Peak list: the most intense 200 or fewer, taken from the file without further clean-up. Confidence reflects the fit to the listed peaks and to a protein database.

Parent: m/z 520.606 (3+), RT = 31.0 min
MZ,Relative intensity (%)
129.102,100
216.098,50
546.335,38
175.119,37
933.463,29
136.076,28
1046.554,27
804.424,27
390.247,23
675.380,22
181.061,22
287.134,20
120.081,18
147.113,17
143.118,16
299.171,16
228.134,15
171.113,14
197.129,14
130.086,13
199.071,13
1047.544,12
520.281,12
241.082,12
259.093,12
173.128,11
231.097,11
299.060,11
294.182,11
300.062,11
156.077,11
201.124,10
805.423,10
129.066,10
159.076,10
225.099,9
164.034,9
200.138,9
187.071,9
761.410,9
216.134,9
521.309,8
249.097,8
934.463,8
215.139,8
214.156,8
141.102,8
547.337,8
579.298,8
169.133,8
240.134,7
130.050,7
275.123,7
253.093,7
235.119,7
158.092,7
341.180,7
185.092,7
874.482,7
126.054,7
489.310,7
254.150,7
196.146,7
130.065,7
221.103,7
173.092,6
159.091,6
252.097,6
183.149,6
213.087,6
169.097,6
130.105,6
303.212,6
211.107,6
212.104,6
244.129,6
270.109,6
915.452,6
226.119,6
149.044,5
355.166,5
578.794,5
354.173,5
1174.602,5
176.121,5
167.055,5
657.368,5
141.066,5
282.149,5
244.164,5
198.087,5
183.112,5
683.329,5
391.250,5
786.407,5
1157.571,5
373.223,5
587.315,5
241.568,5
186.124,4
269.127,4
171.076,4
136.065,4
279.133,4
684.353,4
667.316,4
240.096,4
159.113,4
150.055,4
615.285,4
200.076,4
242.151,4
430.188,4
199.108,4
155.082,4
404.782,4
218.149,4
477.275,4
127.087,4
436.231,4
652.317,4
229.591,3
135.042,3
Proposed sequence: SQAVQLEEEGVSKR
Reliability: high, 99%
Mods: none | Elemental formula: C64H110N20O25 | Calculated monoisotopic mass: 1558.7951 Da | Bond coverage: 12 of 13 | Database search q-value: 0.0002 | Measured neutral mass: 1558.796 Da | Residues the ladder does not order: S1-Q2
Fragment assignments:
mz,ion
158.092,y1-NH3
175.119,y1
176.121,y1 isotope
198.087,b2-H2O
199.071,b2-NH3
200.076,b2-NH3 isotope
216.098,b2
226.119,int. GVS-H2O
244.129,int. GVS
269.127,b3-H2O
270.109,b3-NH3
287.134,b3
299.171,int. QAV
303.212,y2
373.223,y3-NH3
390.247,y3
391.250,y3 isotope
489.310,y4
546.335,y5
547.337,y5 isotope
578.794,y10-H2O(2+)
579.298,y10-NH3(2+)
657.368,y6-H2O
675.380,y6
684.353,b13-H2O(2+)
786.407,y7-H2O
804.424,y7
805.423,y7 isotope
915.452,y8-H2O
933.463,y8
934.463,y8 isotope
1046.554,y9
1157.571,y10-NH3
1174.602,y10

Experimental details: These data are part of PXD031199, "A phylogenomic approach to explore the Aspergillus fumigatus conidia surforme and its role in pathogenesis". Conditions of this sample: material: conidial surface peptides (trypsin shaving); medium: potato dextrose agar. The digesting enzyme was trypsin. Acquired on Q Exactive HF.